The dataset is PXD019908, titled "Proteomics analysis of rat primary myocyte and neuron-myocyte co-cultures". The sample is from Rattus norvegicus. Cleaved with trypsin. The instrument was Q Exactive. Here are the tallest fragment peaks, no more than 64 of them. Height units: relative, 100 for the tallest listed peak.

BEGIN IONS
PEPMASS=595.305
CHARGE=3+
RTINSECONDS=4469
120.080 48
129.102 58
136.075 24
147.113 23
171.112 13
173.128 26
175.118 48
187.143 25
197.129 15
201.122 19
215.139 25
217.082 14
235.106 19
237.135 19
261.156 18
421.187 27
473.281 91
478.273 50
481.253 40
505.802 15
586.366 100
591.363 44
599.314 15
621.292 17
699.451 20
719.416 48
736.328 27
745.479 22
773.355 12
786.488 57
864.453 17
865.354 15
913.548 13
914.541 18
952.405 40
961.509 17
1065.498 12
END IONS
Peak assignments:
m/z 129.10: y1-H2O
m/z 147.11: y1
m/z 237.14: b2
m/z 261.16: y2
m/z 421.19: y3
m/z 478.27: b5
m/z 591.36: b6
m/z 719.42: b7
m/z 736.33: y6
m/z 952.41: y8
m/z 1065.50: y9
Interpretation: VHGLALQISEDSLC[Carbamidomethyl]NK
Conf.: high
PTMs: carbamidomethylation on C14
Molecular formula: C75H126N22O26S
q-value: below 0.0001
From protein: Monofunctional C1-tetrahydrofolate synthase, mitochondrial (Mthfd1l, B2GUZ3)
Order not shown by the fragments: V1-H2, G3-A5, S9-E10, D11-L13